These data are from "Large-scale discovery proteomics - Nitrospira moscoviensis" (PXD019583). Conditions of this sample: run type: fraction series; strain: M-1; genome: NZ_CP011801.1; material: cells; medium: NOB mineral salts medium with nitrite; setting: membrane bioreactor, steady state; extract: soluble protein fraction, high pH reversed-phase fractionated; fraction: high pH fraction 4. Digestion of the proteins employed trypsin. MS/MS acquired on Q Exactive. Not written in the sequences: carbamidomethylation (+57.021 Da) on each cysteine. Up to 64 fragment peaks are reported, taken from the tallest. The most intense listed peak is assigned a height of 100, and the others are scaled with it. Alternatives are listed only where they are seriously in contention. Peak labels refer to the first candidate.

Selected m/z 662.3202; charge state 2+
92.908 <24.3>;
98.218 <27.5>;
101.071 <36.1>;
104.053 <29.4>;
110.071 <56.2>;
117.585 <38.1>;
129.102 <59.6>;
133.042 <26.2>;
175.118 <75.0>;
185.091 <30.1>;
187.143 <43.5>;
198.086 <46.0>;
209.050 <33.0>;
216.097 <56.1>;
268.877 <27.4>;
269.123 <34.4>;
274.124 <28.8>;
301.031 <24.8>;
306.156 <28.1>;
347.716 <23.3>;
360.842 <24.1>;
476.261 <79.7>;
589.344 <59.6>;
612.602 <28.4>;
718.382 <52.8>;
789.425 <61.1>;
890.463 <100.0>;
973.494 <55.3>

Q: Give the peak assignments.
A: 101.07 is a2 | 104.05 is imm(M) | 175.12 is y1 | 198.09 is b3-H2O | 216.10 is b3 | 269.12 is b4-H2O | 306.16 is y2 | 476.26 is y4 | 589.34 is y5 | 718.38 is y6 | 789.43 is y7 | 890.46 is y8

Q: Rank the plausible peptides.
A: AGSAM[Oxidation]TAEIGIMR (0.99)

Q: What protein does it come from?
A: Toluene transporter subunit: membrane component of ABC superfamily (yrbE, A0A0K2G968), residues 111 to 123.

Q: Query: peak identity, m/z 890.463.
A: The identity of the m/z 890.463 peak is y8: the last 8 residues (TAEIGIMR), charge 1+.